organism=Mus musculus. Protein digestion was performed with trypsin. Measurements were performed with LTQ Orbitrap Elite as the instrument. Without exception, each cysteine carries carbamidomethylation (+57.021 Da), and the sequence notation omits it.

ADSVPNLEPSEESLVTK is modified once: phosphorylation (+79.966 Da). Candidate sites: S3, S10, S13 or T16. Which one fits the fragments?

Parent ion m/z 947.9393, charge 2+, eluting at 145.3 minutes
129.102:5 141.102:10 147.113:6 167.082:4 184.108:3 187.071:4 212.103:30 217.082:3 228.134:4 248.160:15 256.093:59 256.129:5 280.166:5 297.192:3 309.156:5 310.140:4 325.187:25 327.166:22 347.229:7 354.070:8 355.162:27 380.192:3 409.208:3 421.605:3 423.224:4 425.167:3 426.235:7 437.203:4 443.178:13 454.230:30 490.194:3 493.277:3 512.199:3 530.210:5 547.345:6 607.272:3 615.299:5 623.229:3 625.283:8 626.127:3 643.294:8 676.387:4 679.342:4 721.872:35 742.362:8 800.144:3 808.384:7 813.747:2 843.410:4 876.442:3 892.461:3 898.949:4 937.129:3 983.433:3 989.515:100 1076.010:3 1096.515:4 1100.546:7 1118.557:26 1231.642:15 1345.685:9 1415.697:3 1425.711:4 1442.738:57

The modification must be on S3, not on S10, to fit y13^2 at 721.872, y9 at 989.515 and y13 at 1442.738. The ions y13^2 at 721.872, y9 at 989.515 and y13 at 1442.738 fit S3 and not S13. Fits S3, not T16: y13^2 at 721.872, y9 at 989.515 and y13 at 1442.738. S3 carries the modification: ADS(+79.97)VPNLEPSEESLVTK.

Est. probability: 99%
Explained peaks: y1-H2O 129.102, y1 147.113, int(PN-CO) 184.108, b2 187.071, int(PN) 212.103, int(SE) 217.082, int(NL) 228.134, y2 248.160, b3-H3PO4 256.093, int(PNL) 325.187, y3 347.229, b3 354.070, b4-H3PO4 355.162, int(EPSE) 443.178, int(PNLE) 454.230, int(PSEES) 530.210, y5 547.345, int(PSEESL) 643.294, y6 676.387, b7-H3PO4 679.342, y13^2 721.872, b8-H3PO4 808.384, y8 892.461, precursor-H3PO4^2 898.949, y9 989.515, y10-H2O 1100.546, y10 1118.557, y11 1231.642, y12 1345.685, y13-NH3 1425.711, y13 1442.738